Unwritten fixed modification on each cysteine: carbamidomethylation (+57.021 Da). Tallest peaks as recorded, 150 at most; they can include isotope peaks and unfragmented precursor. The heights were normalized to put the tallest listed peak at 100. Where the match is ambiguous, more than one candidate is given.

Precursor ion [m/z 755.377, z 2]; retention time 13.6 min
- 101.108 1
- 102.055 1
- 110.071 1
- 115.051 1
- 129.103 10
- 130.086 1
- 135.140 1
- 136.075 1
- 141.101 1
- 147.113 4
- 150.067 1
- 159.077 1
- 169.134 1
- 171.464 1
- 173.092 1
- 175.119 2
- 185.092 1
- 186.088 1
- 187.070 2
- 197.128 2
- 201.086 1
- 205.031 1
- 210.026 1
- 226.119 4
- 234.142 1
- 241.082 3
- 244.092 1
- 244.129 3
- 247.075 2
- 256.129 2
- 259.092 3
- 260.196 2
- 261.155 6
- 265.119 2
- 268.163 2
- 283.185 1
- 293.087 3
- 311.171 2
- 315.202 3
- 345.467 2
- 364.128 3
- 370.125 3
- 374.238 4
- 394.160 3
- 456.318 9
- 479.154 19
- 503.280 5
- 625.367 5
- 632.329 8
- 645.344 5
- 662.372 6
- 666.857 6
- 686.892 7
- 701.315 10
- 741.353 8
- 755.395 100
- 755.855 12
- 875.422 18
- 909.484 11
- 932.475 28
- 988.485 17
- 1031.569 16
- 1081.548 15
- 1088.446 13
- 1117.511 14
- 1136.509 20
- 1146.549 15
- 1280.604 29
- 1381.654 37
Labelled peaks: 101.108 [a1], 102.055 [E immonium], 129.103 [y1-H2O], 130.086 [y1-NH3], 136.075 [Y immonium], 147.113 [y1], 244.129 [y2-NH3], 261.155 [y2], 374.238 [y3], 394.160 [int TYE], 503.280 [y4], 632.329 [y5], 875.422 [y7], 988.485 [y8], 1136.509 [b9], 1280.604 [y10], 1381.654 [y11]
Top candidate: KTYELNEEEINK
Assignment confidence: 99%
Modifications: none; Formula: C65H104N16O25; Share of listed intensity explained: 32%; Cleavages seen: 9 of 11; Observed mass: 1508.739 Da

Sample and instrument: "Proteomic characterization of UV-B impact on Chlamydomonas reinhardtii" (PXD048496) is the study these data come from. Species: Chlamydomonas reinhardtii. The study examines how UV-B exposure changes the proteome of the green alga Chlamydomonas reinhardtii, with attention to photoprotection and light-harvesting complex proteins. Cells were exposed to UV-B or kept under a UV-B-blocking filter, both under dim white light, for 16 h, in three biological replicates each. Cleavage enzyme: trypsin. The data come from Q Exactive HF.